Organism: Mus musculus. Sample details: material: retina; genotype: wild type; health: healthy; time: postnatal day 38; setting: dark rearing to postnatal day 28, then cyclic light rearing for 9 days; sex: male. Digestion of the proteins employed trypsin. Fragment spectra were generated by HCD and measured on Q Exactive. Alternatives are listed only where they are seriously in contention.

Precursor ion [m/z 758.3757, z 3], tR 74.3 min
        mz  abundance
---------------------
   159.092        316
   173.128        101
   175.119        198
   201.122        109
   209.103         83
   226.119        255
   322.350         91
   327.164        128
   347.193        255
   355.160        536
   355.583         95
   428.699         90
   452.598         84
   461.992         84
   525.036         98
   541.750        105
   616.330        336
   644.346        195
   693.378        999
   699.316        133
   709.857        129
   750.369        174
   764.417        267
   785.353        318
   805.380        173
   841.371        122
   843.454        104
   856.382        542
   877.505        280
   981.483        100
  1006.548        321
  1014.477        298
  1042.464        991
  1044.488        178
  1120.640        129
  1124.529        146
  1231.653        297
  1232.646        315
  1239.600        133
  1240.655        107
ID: RNNPSTDAWPQELAPIGHNR (fairly confident)
PTMs: none
Calculated mass: 2272.1097 Da
Mass error: -2.0 ppm
Bond coverage: 8 of 19
Protein's organism: Mus musculus
Residues the ladder does not order: R1-D7, P10-Q11, P15-N19
Peak labels:
* 159.092 = imm(W)
* 175.119 = y(1)
* 226.119 = int. PQ
* 347.193 = y(6)²⁺
* 355.160 = int. PQE
* 428.699 = b(8)²⁺
* 616.330 = y(11)²⁺
* 693.378 = y(6)
* 764.417 = y(7)
* 785.353 = b(7)
* 856.382 = b(8)
* 877.505 = y(8)
* 1006.548 = y(9)
* 1014.477 = a(9)
* 1042.464 = b(9)
* 1231.653 = y(11)
* 1232.646 = y(11) M+1